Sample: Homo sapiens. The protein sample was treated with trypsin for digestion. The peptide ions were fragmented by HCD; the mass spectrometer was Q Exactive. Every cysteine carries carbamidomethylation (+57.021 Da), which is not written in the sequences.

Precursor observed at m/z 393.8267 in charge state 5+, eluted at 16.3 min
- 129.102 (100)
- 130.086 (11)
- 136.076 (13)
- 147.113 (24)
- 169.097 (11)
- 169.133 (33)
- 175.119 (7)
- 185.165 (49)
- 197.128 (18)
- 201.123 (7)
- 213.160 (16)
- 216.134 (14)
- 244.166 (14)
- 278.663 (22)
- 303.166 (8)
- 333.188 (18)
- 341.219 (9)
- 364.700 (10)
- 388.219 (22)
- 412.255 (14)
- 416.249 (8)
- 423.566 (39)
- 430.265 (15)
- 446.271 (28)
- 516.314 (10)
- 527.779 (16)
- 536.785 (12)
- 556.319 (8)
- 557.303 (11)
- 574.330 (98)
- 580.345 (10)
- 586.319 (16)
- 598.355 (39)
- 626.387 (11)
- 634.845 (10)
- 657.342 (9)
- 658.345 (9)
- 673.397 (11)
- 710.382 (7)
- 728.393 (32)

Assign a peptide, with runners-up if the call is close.
KSLTPAVPVESKPDKPSGK
Estimated probability: 0.99

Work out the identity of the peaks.
129.102 → y1-H2O
130.086 → y1-NH3
147.113 → y1
216.134 → b2
364.700 → y7 2+
388.219 → y4
412.255 → b4-H2O
423.566 → y12 3+
430.265 → b4
516.314 → y5
527.779 → y10-H2O 2+
536.785 → y10 2+
580.345 → b6-H2O
586.319 → y11 2+
598.355 → b6
634.845 → y12 2+
710.382 → y7-H2O
728.393 → y7

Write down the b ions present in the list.
b2, b4 and b6.

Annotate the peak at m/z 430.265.
The ion observed at m/z 430.265 is b4. It represents the first 4 residues (KSLT), charge 1+.

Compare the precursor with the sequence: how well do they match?
The calculated m/z equals 393.8261; accordingly, the error equals +1.5 ppm.

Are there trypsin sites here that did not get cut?
1 left uncut: after K1.